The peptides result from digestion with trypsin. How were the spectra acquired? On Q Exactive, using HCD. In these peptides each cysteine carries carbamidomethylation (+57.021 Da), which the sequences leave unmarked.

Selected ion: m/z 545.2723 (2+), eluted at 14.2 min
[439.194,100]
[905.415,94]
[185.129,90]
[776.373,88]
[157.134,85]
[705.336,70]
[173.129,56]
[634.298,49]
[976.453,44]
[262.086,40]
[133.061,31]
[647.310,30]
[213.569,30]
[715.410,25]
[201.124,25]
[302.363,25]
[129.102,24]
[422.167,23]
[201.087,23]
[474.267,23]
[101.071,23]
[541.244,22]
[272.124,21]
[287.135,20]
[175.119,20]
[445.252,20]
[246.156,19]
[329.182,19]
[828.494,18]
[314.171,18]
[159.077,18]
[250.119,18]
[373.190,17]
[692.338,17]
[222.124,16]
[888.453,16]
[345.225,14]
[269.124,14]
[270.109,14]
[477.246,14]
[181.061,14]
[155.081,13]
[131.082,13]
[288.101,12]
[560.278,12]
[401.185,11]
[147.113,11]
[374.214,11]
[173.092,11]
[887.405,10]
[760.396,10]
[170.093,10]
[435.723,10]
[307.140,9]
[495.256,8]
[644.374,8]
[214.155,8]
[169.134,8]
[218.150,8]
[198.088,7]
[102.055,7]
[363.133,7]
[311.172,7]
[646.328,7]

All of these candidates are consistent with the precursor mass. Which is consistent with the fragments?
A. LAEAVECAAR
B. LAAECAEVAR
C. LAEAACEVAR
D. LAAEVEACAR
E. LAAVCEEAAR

C
Counting the matched b and y ions gives 8 for A, 8 for B, 11 for C, 6 for D and 5 for E.

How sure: 99%
Peak annotations:
175.119,y1
246.156,y2
345.225,y3
474.267,y4
634.298,y5
705.336,y6
776.373,y7
905.415,y8
976.453,y9
185.129,b2
314.171,b3
887.405,y8-H2O
157.134,a2
272.124,int. AEA
102.055,Imm-E